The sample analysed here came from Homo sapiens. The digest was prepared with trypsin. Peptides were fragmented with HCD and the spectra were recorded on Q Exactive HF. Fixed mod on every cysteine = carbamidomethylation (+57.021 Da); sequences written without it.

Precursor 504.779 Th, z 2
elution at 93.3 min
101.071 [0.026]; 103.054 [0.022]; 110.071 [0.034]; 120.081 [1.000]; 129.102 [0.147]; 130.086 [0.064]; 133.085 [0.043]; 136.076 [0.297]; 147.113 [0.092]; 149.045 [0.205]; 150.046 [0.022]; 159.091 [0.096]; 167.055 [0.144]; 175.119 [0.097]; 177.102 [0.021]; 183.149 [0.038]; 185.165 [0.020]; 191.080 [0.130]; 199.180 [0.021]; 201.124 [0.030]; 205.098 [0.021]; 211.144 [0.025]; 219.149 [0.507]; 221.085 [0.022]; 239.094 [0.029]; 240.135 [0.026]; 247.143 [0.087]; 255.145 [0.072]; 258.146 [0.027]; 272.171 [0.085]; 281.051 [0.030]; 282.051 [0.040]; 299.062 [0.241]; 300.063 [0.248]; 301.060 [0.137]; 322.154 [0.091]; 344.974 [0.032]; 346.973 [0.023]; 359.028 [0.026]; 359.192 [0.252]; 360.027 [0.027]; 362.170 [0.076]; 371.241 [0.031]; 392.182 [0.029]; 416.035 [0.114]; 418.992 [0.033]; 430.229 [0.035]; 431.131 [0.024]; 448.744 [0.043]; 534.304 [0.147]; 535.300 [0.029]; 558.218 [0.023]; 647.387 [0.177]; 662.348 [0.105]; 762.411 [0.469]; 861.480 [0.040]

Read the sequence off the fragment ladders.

The precursor ion (m/z 504.779, charge 2+) has a neutral mass of 1007.543 Da.

Stepping through the y ions from the C-terminus, beginning from water plus a proton (19.018):
y1 175.119: +156.101 = R
y2 272.171: +97.052 = P
y3 371.241: +99.070 = V
y4 534.304: +163.063 = Y
y5 647.387: +113.083 = L/I
y6 762.411: +115.024 = D
y7 861.480: +99.069 = V
Remaining mass between the last y ion and MH+: 147.07 = F

b series, read from the N-terminus, beginning at a proton (1.007):
b2 247.143: +246.136 = possibly F + V
b3 362.170: +115.027 = D

Match: FVDLYVPR, calculated mass 1007.544 Da. Note that the steps do not separate L from I.

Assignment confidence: very high
Annotated peaks:
y1: 175.119
y2: 272.171
y3: 371.241
y4: 534.304
y5: 647.387
y6: 762.411
y7: 861.480
b2: 247.143
b3: 362.170
y2-NH3: 255.145
a2: 219.149
int(DLY): 392.182
imm. F: 120.081
imm. Y: 136.076